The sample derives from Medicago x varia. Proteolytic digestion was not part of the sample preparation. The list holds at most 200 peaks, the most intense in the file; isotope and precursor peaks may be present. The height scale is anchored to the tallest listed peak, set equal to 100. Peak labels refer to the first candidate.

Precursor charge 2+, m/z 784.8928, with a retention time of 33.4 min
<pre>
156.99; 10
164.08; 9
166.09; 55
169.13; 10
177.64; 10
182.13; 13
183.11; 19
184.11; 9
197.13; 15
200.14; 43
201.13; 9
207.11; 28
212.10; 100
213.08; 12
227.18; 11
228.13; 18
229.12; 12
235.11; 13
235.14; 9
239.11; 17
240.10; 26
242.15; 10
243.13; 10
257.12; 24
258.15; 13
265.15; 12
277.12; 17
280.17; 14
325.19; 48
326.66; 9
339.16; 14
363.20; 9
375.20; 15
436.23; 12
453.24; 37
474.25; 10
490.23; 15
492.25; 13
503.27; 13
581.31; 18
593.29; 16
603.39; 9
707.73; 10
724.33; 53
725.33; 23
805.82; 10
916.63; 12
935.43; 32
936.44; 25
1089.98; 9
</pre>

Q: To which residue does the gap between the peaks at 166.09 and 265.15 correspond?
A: The gap comes to 99.06. The residue that fits is valine (V), residue mass 99.07.

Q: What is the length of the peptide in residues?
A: A total of 13 residues.

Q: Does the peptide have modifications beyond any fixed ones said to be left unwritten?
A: Modifications to report: none.

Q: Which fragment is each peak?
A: 166.09: y1 | 265.15: y2 | 235.11: b2 | 363.20: b3 | 492.25: b4 | 593.29: b5 | 724.33: b6 | 935.43: b8 | 375.20: y3-H2O | 207.11: a2 | 325.19: internal PNI | 453.24: internal PNIQ | 581.31: internal PNIQQ | 725.33: b6 M+1 | 936.44: b8 M+1

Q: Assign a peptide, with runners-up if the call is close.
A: YAKETMPNIQQVF [0.99]